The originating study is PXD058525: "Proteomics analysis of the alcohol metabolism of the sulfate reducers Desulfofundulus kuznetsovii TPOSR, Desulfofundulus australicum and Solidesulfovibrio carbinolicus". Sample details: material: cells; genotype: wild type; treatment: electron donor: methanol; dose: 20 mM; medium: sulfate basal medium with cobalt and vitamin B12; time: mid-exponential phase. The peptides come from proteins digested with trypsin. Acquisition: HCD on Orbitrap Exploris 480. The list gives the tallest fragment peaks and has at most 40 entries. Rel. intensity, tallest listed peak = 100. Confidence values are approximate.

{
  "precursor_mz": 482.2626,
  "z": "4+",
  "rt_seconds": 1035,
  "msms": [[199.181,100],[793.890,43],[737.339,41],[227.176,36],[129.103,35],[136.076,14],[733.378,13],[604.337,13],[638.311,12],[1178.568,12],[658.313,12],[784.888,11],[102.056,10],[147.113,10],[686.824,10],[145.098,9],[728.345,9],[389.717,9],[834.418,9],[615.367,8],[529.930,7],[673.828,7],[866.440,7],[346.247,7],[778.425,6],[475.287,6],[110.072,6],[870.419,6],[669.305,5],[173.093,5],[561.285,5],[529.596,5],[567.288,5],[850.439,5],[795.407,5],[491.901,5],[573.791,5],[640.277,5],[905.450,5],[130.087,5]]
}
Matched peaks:
| m/z | ion |
|---|---|
| 147.113 | y1 |
| 346.247 | y3 |
| 475.287 | y4 |
| 604.337 | y5 |
| 733.378 | y6 |
| 834.418 | y7 |
| 905.450 | y8 |
| 1178.568 | y11 |
| 658.313 | y12 2+ |
| 686.824 | y13 2+ |
| 737.339 | y14 2+ |
| 491.901 | y14 3+ |
| 793.890 | y15 2+ |
| 529.596 | y15 3+ |
| 850.439 | y16 2+ |
| 567.288 | y16 3+ |
| 227.176 | b2 |
| 129.103 | y1-H2O |
| 130.087 | y1-NH3 |
| 728.345 | y14-H2O 2+ |
| 784.888 | y15-H2O 2+ |
| 199.181 | a2 |
| 145.098 | int. AT-CO |
| 173.093 | int. AT |
| 102.056 | imm(E) |
| 110.072 | imm(H) |
| 529.930 | y15 3+ 13C |
Best match: IIILTGHGTDATEEEAKK (confidence 0.99)
Elemental formula: C83H140N22O30; Monoisotopic mass: 1925.0106 Da; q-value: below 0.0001; Source protein: Response regulator (C3Y92_02655, A0A4P6HGV2); Location: 78-95; Observed mass: 1925.021 Da; Order taken from the database: G8-D10, A16-K17